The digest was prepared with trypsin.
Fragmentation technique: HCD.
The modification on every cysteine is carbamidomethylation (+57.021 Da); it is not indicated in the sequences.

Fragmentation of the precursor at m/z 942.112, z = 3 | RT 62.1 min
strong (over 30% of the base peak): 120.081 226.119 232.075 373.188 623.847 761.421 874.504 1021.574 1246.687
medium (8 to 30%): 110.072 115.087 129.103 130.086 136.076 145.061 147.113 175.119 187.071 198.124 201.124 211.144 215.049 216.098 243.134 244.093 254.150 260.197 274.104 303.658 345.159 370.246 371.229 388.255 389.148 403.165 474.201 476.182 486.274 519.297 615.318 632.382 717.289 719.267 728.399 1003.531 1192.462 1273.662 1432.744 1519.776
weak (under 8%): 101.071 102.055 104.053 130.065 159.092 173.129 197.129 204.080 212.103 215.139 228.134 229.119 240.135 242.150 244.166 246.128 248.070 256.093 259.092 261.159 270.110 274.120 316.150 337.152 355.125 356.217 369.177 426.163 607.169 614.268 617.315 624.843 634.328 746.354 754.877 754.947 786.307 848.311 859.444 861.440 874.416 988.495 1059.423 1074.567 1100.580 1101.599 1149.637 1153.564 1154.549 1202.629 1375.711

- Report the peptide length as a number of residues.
  Residues: 25.

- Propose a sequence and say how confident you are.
  ACIEN(deam)GASCIDISGEPQFLELMQLK
Est. probability: 95%

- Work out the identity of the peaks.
  101.071,immonium Q
102.055,immonium E
104.053,immonium M
120.081,immonium F
129.103,y1-H2O
130.086,y1-NH3
145.061,SG internal
147.113,y1
173.129,IS-CO internal
187.071,GE internal
198.124,PQ-CO internal
201.124,IS internal
204.080,a2
215.139,IE-CO internal
216.098,GAS internal
226.119,PQ internal
229.119,ID internal
232.075,b2
242.150,QL internal
243.134,IE internal
244.093,N(deam)GA internal
246.128,CI-CO internal
248.070,SC internal
256.093,SGE-H2O internal
260.197,y2
261.159,FL internal
274.104,SGE internal
274.120,CI internal
316.150,DIS internal
345.159,b3
356.217,LEL internal
370.246,y3-H2O
371.229,y3-NH3
373.188,PQF internal
388.255,y3
389.148,CID internal
403.165,CIE internal
474.201,b4
476.182,SCID internal
486.274,PQFL internal
519.297,y4
615.318,PQFLE internal
623.847,y10++
632.382,y5
717.289,b7
728.399,PQFLEL internal
761.421,y6
786.307,b8-H2O
874.504,y7
1021.574,y8
1059.423,b10-H2O
1149.637,y9
1192.462,b11
1246.687,y10
1432.744,y12
1519.776,y13